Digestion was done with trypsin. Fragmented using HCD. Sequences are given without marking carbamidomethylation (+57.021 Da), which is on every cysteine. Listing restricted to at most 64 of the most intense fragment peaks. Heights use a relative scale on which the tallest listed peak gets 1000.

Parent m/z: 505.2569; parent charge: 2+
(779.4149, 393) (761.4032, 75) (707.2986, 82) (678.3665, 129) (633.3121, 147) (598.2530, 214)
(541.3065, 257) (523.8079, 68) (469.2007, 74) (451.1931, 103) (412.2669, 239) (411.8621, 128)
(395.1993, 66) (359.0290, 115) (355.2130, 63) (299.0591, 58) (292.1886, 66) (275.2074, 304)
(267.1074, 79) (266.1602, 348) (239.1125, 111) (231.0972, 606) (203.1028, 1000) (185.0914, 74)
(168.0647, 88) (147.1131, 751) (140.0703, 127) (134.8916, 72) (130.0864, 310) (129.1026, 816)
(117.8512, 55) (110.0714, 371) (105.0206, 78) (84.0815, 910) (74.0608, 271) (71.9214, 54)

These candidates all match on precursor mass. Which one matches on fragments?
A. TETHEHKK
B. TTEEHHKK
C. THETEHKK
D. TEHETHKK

Best fit: A
Ion types: b and y; matched: 9 for A, 6 for B, 7 for C and 6 for D.

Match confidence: very high
Interpreted peaks:
203.1028 a2
84.0815 immonium K-NH3
129.1026 y1-H2O
147.1131 y1
231.0972 b2
779.4149 y6
110.0714 immonium H
266.1602 int. HK
130.0864 y1-NH3
275.2074 y2
74.0608 a1
541.3065 y4
412.2669 y3
598.2530 b5
678.3665 y5
239.1125 int. TH
451.1931 b4-H2O
267.1074 int. HE
761.4032 y6-H2O
469.2007 b4